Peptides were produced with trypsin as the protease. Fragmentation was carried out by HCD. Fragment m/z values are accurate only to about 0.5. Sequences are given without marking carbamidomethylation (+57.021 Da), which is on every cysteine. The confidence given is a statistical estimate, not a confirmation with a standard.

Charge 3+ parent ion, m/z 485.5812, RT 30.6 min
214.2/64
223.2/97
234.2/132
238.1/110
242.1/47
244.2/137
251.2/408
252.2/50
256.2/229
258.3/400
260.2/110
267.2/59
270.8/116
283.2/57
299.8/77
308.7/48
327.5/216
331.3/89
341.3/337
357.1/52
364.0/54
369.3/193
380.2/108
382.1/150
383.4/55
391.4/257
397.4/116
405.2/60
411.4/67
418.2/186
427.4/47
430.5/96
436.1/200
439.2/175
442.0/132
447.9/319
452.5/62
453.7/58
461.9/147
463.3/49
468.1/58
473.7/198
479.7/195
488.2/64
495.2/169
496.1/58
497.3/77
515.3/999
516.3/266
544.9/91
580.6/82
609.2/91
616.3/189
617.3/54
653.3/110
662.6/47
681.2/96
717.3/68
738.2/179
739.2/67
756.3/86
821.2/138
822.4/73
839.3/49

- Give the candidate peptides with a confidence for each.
  1. LHEDWGTTPSAIK: secure, 99%

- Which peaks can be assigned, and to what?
  a2 (223.2), y2-18 (242.1), b2 (251.2), y5^2 (258.3), y2 (260.2), y6^2 (308.7), y3 (331.3), b5^2 (341.3), b3 (380.2), y4 (418.2), y12^3 (447.9), b8-18^2 (461.9), prec-18^3 (479.7), b4 (495.2), b4 iso1 (496.1), y5-18 (497.3), y5 (515.3), y5 iso1 (516.3), y6 (616.3), y6 iso1 (617.3), a5 (653.3), b5 (681.2), b6 (738.2), b6 iso1 (739.2), b7 (839.3)